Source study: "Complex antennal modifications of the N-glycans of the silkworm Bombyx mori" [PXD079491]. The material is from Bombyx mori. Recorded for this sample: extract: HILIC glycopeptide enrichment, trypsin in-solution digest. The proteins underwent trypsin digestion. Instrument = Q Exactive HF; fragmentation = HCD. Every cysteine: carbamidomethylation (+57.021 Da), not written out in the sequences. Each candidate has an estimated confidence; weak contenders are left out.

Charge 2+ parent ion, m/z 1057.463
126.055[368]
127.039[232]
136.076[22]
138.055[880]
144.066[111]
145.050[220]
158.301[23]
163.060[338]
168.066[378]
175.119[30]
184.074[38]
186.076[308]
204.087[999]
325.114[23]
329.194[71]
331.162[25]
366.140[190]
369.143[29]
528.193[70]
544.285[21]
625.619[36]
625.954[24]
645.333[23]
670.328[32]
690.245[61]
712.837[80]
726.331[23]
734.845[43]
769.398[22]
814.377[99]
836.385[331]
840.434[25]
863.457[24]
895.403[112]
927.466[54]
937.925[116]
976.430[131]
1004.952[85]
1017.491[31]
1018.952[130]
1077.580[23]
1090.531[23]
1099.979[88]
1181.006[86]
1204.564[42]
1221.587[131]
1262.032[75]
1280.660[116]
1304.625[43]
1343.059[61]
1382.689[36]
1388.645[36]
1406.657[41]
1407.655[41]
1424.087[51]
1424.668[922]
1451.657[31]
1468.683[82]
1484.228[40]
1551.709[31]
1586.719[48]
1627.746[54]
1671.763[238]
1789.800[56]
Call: LGEYNTTNPGR, glycosylated (about 892 Da of glycan, composition uncertain) [90%]
Observed mass: 2112.911 Da
Peak labels: 175.119 y1+, 329.194 y3+, 544.285 y5+, 645.333 y6+, 138.055 HexNAc fragment, 144.066 HexNAc fragment, 168.066 HexNAc-2H2O, 186.076 HexNAc-H2O, 204.087 HexNAc, 366.140 HexHexNAc, 528.193 Hex2HexNAc, 712.837 Y1++, 814.377 Y2++, 895.403 Y3++, 976.430 Y4++, 1221.587 Y0+, 1424.668 Y1+, 1627.746 Y2+, 1789.800 Y3+, 136.076 immonium Y